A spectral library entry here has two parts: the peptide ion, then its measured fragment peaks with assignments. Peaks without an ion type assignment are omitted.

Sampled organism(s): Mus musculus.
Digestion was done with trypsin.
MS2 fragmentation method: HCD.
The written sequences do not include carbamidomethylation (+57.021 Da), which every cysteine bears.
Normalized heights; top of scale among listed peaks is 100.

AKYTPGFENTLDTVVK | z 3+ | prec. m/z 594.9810
102.055 19 immonium E
120.081 96 immonium F
129.102 100 y(1)-H2O
130.086 22 y(1)-NH3
136.076 17 immonium Y
147.113 39 y(1)
155.081 23 int. PG
183.113 9 b(2)-NH3
200.139 21 b(2)
201.123 11 int. TV
216.098 8 int. NT
217.082 6 int. DT
228.170 6 y(2)-H2O
246.181 33 y(2)
249.123 5 int. FE-CO
277.118 8 int. FE
298.139 13 int. DTV-H2O
302.150 16 int. PGF
312.155 9 int. TLD-H2O
316.150 10 int. DTV
330.165 9 int. TLD
345.192 8 b(3)-H2O
345.250 8 y(3)
363.202 6 b(3)
393.213 7 int. KYT
403.197 11 int. TPGF
431.191 15 int. PGFE
446.241 7 b(4)-H2O
446.297 20 y(4)
464.250 14 b(4)
561.324 33 y(5)
600.316 7 b(6)-H2O
618.326 10 b(6)
651.835 5 y(12)-NH3^2
674.408 27 y(6)
765.394 5 b(7)
775.456 12 y(7)
871.488 7 y(8)-H2O
872.474 9 y(8)-NH3
889.498 13 y(8)
Confidence: near certain, 99%

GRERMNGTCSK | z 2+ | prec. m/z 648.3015
129.102 36 y(1)-H2O
130.086 15 y(1)-NH3
133.043 25 immonium C(cam)
147.113 18 y(1)
197.104 20 b(2)-NH3
214.130 10 b(2)
216.134 10 y(2)-H2O
234.145 26 y(2)
248.070 4 int. CS
315.178 7 a(3)
343.173 10 b(3)
372.682 5 b(6)^2
394.176 18 y(3)
442.712 5 b(8)-H2O^2
451.716 5 b(8)^2
482.247 8 b(4)-NH3
495.224 4 y(4)
531.732 10 b(9)^2
552.245 10 y(5)
566.243 5 b(10)-H2O^2
566.735 6 b(10)-NH3^2
575.248 22 b(10)^2
613.290 7 b(5)-NH3
639.296 29 precursor-H2O^2
639.788 100 precursor-NH3^2
666.287 6 y(6)
727.331 12 b(6)-NH3
784.352 15 b(7)-NH3
797.327 5 y(7)
885.400 24 b(8)-NH3
953.430 8 y(8)
1045.431 8 b(9)-NH3
1082.474 7 y(9)
1132.464 6 b(10)-NH3
Confidence: near certain, 99%

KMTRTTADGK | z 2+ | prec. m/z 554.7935
101.108 6 a(1)
129.102 100 y(1)-H2O
130.087 30 y(1)-NH3
147.113 30 y(1)
186.124 12 y(2)-H2O
187.108 5 y(2)-NH3
204.134 83 y(2)
319.161 4 y(3)
545.787 5 precursor-H2O^2
546.280 6 precursor-NH3^2
748.396 3 y(7)
762.426 5 a(7)
790.425 7 b(7)
831.433 3 y(8)-H2O
849.441 13 y(8)
888.424 11 b(8)-NH3
905.452 55 b(8)
934.479 3 a(9)
962.471 18 b(9)
980.482 23 y(9)
Confidence: near certain, 99%

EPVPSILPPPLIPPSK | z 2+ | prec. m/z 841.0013
129.103 18 y(1)-H2O
130.087 8 y(1)-NH3
147.113 13 y(1)
157.097 10 int. PS-CO
167.082 21 int. PS-H2O
169.134 4 int. PV-CO
183.149 5 int. LP-CO
185.092 20 int. PS
195.113 10 int. PP
197.129 4 int. PV
199.108 10 a(2)
209.092 11 b(2)-H2O
211.144 10 int. LP
227.103 10 b(2)
234.145 5 y(2)
298.176 32 a(3)
308.161 5 b(3)-H2O
308.197 6 int. LPP
331.198 16 y(3)
405.213 3 b(4)-H2O
405.250 21 int. LPPP
410.240 7 y(4)-H2O
411.262 8 int. PSIL
421.281 13 int. ILPP
424.765 4 y(8)^2
428.250 100 y(4)
473.291 4 y(9)^2
492.247 7 b(5)-H2O
508.314 4 int. PSILP
518.334 51 int. PPPLI
751.471 4 y(7)
848.524 10 y(8)
945.577 48 y(9)
1058.667 7 y(10)
1355.831 6 y(13)
Confidence: near certain, 99%

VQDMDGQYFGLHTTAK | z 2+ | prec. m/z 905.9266
101.071 20 immonium Q
104.053 14 immonium M
110.072 57 immonium H
120.081 12 immonium F
129.102 36 y(1)-H2O
130.086 15 y(1)-NH3
147.113 39 y(1)
211.108 49 b(2)-NH3
218.150 9 y(2)
228.134 57 b(2)
239.114 12 int. HT
244.093 52 int. QD
343.161 100 b(3)
420.246 32 y(4)
539.293 15 y(5)-H2O
557.303 50 y(5)
727.408 43 y(7)
874.477 15 y(8)
1222.610 9 y(11)
Confidence: near certain, 99%